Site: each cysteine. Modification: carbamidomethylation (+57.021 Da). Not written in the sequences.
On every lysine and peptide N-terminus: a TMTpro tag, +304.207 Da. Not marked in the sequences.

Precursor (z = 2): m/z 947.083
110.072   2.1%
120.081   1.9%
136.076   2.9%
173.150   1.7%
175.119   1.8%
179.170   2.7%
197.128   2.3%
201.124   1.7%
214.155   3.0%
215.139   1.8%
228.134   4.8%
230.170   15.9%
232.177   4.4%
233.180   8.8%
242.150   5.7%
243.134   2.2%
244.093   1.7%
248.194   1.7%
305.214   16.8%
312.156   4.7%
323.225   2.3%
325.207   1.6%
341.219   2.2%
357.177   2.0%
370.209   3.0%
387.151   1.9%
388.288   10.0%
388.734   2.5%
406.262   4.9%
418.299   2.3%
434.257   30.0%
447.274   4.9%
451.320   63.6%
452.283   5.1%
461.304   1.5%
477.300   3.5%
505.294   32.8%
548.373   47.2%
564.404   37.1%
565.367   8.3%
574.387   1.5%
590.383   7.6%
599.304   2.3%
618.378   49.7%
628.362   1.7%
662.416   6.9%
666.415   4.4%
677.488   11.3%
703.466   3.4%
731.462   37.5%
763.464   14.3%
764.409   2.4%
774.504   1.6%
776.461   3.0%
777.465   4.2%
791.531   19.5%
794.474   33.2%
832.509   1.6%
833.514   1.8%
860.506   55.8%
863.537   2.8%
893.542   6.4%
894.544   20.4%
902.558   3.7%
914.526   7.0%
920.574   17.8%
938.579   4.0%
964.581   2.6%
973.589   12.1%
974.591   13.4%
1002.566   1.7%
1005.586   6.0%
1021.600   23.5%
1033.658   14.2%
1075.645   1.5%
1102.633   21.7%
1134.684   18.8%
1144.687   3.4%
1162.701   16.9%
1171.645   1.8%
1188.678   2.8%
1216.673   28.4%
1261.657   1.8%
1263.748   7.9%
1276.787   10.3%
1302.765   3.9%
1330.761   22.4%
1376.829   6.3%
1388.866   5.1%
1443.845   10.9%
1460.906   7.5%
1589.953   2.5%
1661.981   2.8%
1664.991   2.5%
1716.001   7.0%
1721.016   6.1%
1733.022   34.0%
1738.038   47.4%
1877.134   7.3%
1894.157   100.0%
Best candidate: EALIEIENILK 99%
Modified residues: only the fixed ones
Share of listed intensity explained: 47%
Backbone bonds with an ion: 10 of 10
Protein: Small ribosomal subunit protein mS31 (MRPS31, A0A9F2NGK8)
Residues: 356-366
Taxon: Python bivittatus
Residues whose order the peaks leave open: none
Ions assigned:
* 215.14 = int. IE-CO
* 228.13 = int. NI
* 243.13 = int. IE
* 244.09 = int. EN
* 305.21 = intact tag
* 341.22 = int. NIL
* 357.18 = int. IEN
* 406.26 = a1
* 434.26 = b1
* 451.32 = y1
* 477.30 = a2
* 505.29 = b2
* 564.40 = y2
* 590.38 = a3
* 618.38 = b3
* 677.49 = y3
* 703.47 = a4
* 731.46 = b4
* 774.50 = y4-NH3
* 791.53 = y4
* 832.51 = a5
* 860.51 = b5
* 902.56 = y5-H2O
* 920.57 = y5
* 973.59 = b6
* 974.59 = b6 M+1
* 1033.66 = y6
* 1102.63 = b7
* 1144.69 = y7-H2O
* 1162.70 = y7
* 1188.68 = a8
* 1216.67 = b8
* 1388.87 = y9

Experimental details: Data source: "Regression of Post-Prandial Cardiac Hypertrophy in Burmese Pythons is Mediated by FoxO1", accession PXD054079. In terms of species, the sample is from Python bivittatus. Sample conditions: material: heart ventricle tissue; mixed: pooled feeding timepoints (TMT multiplex). enzyme=trypsin. Measured on Q Exactive HF-X. Note that fragments of known charge are reported as if singly charged.